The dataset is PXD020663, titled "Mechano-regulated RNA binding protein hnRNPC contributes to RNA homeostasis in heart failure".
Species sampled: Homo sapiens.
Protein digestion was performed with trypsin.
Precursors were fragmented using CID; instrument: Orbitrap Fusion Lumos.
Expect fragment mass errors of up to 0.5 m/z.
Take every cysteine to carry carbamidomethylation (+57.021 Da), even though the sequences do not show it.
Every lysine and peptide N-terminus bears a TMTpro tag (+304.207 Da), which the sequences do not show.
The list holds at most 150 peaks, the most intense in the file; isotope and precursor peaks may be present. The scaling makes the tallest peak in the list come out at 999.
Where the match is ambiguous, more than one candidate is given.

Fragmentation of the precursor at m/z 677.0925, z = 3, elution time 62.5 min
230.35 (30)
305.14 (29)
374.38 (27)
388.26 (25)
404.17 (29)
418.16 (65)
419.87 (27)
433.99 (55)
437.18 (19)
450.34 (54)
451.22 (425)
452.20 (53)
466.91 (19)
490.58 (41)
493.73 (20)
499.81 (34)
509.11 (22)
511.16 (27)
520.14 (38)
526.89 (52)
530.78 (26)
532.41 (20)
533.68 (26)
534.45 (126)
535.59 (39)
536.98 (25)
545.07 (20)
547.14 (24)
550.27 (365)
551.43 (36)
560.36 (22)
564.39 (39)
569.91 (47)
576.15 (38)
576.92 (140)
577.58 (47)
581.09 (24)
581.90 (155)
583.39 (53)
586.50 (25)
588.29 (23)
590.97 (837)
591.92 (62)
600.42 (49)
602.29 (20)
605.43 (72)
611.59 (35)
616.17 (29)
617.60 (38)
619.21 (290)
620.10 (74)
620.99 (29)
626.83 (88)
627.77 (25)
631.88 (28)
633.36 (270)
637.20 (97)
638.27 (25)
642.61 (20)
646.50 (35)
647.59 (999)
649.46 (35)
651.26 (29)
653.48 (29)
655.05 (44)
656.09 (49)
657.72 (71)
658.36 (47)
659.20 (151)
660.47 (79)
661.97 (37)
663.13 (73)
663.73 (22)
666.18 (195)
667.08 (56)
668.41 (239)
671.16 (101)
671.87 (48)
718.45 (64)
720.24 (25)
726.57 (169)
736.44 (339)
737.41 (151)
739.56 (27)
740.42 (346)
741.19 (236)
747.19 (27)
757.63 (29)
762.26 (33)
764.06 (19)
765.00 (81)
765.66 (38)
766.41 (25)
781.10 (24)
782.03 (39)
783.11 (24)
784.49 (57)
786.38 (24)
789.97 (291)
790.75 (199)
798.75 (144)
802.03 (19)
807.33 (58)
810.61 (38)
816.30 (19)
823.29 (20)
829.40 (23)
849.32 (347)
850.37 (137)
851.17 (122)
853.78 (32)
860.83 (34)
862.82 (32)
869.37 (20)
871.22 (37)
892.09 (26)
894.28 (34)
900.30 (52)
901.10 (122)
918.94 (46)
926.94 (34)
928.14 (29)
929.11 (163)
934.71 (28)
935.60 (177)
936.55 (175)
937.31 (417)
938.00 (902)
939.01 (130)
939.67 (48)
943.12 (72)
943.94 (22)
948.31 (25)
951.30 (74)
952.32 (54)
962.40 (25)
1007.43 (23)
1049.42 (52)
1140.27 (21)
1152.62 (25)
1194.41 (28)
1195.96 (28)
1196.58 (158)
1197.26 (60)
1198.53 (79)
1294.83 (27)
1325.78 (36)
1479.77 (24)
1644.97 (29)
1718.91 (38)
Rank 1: EKNSILWVK
Posterior probability: 0.99
Other possibilities: none in contention
Theoretical neutral mass: 2028.2553 Da | Backbone bonds with an ion: 6 of 8 | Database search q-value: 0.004 | Protein's organism: Homo sapiens | Residues the ladder does not order: K2-S4
Peaks accounted for: 451.22 y1+, 452.20 y1+ iso1, 534.45 b4++, 550.27 y2+, 551.43 y2+ iso1, 581.90 b5-H2O++, 590.97 b5++, 647.59 b6++, 671.16 p-H2O+++, 736.44 y3+, 737.41 y3+ iso1, 740.42 b7++, 789.97 b8++, 798.75 y8++, 849.32 y4+, 850.37 y4+ iso1, 1479.77 b7+